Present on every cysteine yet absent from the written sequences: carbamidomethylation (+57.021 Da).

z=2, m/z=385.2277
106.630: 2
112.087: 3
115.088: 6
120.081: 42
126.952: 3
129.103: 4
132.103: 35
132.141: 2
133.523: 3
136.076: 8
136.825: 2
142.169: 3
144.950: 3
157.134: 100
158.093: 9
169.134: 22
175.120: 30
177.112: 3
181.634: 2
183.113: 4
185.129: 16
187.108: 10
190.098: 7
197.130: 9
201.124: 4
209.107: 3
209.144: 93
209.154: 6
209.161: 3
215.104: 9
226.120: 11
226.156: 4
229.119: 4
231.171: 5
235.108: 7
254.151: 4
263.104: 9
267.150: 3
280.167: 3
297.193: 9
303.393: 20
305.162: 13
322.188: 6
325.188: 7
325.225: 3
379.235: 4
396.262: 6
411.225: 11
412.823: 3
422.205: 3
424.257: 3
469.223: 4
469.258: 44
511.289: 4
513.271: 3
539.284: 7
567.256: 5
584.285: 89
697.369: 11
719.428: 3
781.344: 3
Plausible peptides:
1) AGPVVDVL | 75%
What each peak is: y1 (132.10), b3 (226.12), a4 (297.19), b4 (325.19), b6 (539.28), a5 (396.26), y2 (231.17), a6 (511.29), b5 (424.26)

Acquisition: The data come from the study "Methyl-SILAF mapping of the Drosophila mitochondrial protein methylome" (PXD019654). Species: Drosophila melanogaster. Protease used: trypsin. The peptide ions were fragmented by HCD.